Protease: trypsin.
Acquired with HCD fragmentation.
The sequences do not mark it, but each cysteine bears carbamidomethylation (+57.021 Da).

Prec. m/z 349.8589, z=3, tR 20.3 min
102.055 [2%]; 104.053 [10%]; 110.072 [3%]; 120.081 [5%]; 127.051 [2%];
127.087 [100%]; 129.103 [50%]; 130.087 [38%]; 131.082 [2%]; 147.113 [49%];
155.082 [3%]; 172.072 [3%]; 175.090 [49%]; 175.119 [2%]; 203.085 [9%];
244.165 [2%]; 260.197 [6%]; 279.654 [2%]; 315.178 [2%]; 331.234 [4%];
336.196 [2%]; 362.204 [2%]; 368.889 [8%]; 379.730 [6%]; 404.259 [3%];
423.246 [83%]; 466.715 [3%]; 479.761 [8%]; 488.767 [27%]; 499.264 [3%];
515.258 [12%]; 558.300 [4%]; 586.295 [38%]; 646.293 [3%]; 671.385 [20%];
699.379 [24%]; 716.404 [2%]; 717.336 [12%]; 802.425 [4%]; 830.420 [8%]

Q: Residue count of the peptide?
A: It has 10 residues.

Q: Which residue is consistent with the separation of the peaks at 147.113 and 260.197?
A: For a gap of 113.084, the match is leucine or isoleucine (L/I), with residue mass 113.084.

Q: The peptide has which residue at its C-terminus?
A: That is lysine (K).

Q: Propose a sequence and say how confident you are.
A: AMSARAEAIK
Conf.: firm, 99%

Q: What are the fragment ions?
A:
  102.055 imm(E)
  104.053 imm(M)
  129.103 y1-18
  130.087 y1-17
  147.113 y1
  175.090 a2
  203.085 b2
  260.197 y2
  315.178 int(SAR)
  331.234 y3
  379.730 y7^2
  423.246 y8^2
  479.761 y9-18^2
  488.767 y9^2
  717.336 b7

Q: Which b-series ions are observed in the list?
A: b2 and b7.

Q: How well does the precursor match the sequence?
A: The error is +0.6 ppm relative to the theoretical m/z of 349.8587.

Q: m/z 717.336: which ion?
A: The ion at m/z 717.336 is b7, corresponding to the first 7 residues (AMSARAE), charge 1+.

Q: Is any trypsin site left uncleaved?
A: Yes, 1: after R5.